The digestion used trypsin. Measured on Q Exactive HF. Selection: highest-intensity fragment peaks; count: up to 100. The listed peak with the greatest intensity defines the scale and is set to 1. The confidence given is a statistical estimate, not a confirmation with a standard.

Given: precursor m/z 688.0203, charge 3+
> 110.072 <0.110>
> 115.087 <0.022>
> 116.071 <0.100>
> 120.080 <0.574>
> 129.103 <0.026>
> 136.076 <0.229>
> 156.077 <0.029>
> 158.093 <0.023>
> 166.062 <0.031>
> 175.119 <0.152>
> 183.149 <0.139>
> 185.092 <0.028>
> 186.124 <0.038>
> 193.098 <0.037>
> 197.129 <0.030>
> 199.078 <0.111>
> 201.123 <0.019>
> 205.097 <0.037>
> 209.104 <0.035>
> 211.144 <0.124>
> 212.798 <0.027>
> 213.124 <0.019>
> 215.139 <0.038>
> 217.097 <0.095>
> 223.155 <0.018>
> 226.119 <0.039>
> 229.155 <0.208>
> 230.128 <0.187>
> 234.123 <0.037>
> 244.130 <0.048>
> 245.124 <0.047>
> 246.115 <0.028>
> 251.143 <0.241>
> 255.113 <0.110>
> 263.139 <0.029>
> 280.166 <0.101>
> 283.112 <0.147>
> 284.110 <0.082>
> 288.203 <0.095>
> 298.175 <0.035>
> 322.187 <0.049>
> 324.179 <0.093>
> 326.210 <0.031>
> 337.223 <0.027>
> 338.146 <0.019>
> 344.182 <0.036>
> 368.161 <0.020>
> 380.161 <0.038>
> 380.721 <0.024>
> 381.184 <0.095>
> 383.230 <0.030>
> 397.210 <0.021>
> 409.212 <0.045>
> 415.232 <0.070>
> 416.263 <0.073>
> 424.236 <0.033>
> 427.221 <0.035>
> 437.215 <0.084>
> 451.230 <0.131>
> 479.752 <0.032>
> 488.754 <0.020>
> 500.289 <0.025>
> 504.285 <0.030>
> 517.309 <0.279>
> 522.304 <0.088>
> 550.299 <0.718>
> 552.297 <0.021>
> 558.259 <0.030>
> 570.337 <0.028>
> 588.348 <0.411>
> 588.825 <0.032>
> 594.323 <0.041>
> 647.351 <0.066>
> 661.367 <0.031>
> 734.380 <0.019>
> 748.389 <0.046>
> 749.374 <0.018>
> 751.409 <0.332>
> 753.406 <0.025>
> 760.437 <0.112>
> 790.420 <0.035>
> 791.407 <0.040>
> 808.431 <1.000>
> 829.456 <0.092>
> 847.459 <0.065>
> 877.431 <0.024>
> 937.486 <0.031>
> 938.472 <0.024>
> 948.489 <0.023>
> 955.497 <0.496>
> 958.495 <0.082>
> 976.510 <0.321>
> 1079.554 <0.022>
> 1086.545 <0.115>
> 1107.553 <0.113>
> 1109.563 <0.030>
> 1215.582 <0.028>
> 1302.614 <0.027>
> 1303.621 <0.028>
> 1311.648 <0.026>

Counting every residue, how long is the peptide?
Number of residues: 18.

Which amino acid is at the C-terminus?
It is arginine (R).

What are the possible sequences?
IHAEVPLSEMFGYATQLR
Conf.: 0.99

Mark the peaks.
{"y1": 175.119, "y2": 288.203, "y3": 416.263, "y4": 517.309, "y5": 588.348, "y6": 751.409, "y7": 808.431, "y8": 955.497, "y9": 1086.545, "y10": 1215.582, "y11": 1302.614, "b3": 322.187, "b4": 451.230, "b4 2+": 226.119, "b5": 550.299, "b6": 647.351, "b6 2+": 324.179, "b7": 760.437, "b7 2+": 380.721, "b8": 847.459, "b8 2+": 424.236, "b9": 976.510, "b9 2+": 488.754, "b10": 1107.553, "b12": 1311.648, "y1-NH3": 158.093, "y5-H2O": 570.337, "y6-NH3": 734.380, "y7-H2O": 790.420, "y7-NH3": 791.407, "y8-H2O": 937.486, "y8-NH3": 938.472, "b8-H2O": 829.456, "b8-H2O 2+": 415.232, "b9-H2O": 958.495, "b9-H2O 2+": 479.752, "a2": 223.155, "a5": 522.304, "a10": 1079.554, "internal-PL-CO": 183.149, "internal-VP": 197.129, "internal-LS": 201.123, "internal-FG": 205.097, "internal-HA": 209.104, "internal-PL": 211.144, "internal-PLS-H2O": 280.166, "internal-PLS": 298.175, "internal-HAE": 338.146, "internal-FGY": 368.161, "internal-AEVP": 397.210, "internal-PLSE": 427.221, "internal-HAEV": 437.215, "internal-PLSEM": 558.259, "Imm-H": 110.072, "Imm-F": 120.080, "Imm-Y": 136.076, "y11 isotope": 1303.621}

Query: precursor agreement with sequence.
m/z calculated: 688.0191. Resulting error: +1.8 ppm.

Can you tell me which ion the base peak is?
The ion observed at m/z 808.431 is y7. It represents the last 7 residues (GYATQLR), charge 1+.

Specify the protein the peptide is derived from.
Elongation factor G (fusA, P0A6N0, Escherichia coli), residues 654 to 671.